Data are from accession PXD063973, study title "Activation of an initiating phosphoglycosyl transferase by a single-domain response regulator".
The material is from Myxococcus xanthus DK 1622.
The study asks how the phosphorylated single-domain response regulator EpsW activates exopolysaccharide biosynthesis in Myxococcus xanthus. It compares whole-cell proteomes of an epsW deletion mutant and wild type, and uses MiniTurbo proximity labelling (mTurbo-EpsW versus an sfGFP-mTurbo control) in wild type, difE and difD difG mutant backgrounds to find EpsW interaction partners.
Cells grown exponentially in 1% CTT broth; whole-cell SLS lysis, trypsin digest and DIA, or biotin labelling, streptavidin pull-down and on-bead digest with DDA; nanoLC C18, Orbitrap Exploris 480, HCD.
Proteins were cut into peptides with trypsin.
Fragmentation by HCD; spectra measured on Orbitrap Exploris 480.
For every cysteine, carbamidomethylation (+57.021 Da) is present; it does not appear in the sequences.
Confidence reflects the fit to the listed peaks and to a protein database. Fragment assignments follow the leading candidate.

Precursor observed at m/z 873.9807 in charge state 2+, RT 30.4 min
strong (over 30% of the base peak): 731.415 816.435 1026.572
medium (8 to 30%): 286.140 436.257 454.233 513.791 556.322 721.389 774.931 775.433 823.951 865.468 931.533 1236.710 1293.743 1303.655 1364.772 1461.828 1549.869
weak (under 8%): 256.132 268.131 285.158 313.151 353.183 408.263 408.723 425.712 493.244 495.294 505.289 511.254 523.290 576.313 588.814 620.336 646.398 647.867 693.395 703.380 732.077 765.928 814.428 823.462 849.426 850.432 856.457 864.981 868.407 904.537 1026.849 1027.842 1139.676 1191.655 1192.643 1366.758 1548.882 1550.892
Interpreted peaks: int SPA = 256.132, b3-H2O = 268.131, int NVA = 285.158, b3 = 286.140, int SPAG = 313.151, int PSPA = 353.183, int PAGPI = 436.257, b5 = 454.233, b6-H2O = 493.244, b6 = 511.254, y9 2+ = 513.791, y5 = 556.322, a8 = 693.395, b8-H2O = 703.380, b8 = 721.389, y14 2+ = 731.415, y15-H2O 2+ = 765.928, y15 2+ = 774.931, y15 2+ 13C = 775.433, y7 = 816.435, y16 2+ = 823.462, prec-H2O 2+ = 864.981, prec-NH3 2+ = 865.468, b10 = 931.533, y9 = 1026.572, y10 = 1139.676, b12 = 1191.655, y11 = 1236.710, y12 = 1293.743, y13 = 1364.772, y14 = 1461.828, y15 = 1548.882
Candidate peptides: {"TPSPAGPIPLPYPNVAR": 0.99}
PTMs: none | Calculated monoisotopic mass: 1745.9465 Da | Precursor error: +0.2 ppm | Residues the ladder does not order: P9-L10, P11-Y12, P13-R17